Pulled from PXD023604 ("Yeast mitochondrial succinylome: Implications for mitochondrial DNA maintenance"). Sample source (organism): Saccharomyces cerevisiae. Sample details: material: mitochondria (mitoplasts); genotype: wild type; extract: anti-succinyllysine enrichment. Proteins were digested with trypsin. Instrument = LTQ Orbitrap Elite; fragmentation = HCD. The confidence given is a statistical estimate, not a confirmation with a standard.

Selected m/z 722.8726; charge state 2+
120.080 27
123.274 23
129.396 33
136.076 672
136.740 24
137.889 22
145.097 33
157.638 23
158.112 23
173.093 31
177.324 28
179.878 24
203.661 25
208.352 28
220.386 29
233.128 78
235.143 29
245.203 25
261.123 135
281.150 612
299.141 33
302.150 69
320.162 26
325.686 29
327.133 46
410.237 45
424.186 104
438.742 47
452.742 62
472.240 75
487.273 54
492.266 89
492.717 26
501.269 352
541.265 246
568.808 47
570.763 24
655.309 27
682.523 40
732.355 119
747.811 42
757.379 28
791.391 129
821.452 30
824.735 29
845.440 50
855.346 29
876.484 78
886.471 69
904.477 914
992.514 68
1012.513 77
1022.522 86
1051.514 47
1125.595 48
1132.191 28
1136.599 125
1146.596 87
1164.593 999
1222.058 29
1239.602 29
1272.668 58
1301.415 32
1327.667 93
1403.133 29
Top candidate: ATFLKDDLPYYV, 99%
Modifications: none | Monoisotopic mass: 1443.7286 Da | Precursor error: +1.4 ppm | Intensity explained: 80% | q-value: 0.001 | Protein match: Cytochrome b-c1 complex subunit 2, mitochondrial (QCR2, P07257) | Protein positions: 91-102 | Neutral mass: 1443.731 Da
Peak annotations: 281.150: y(2)+, 541.265: y(4)+, 1012.513: y(8)+, 1125.595: y(9)+, 1272.668: y(10)+, 173.093: b(2)+, 320.162: b(3)+, 791.391: b(7)+, 904.477: b(8)+, 452.742: b(8)++, 501.269: b(9)++, 1164.593: b(10)+, 1327.667: b(11)+, 302.150: b(3)-H2O+, 886.471: b(8)-H2O+, 492.266: b(9)-H2O++, 1146.596: b(10)-H2O+, 145.097: a(2)+, 876.484: a(8)+, 1136.599: a(10)+, 233.128: internal PY-CO, 261.123: internal PY, 299.141: internal YY-CO, 327.133: internal YY, 424.186: internal PYY, 472.240: internal LKDD, 120.080: imm. F, 136.076: imm. Y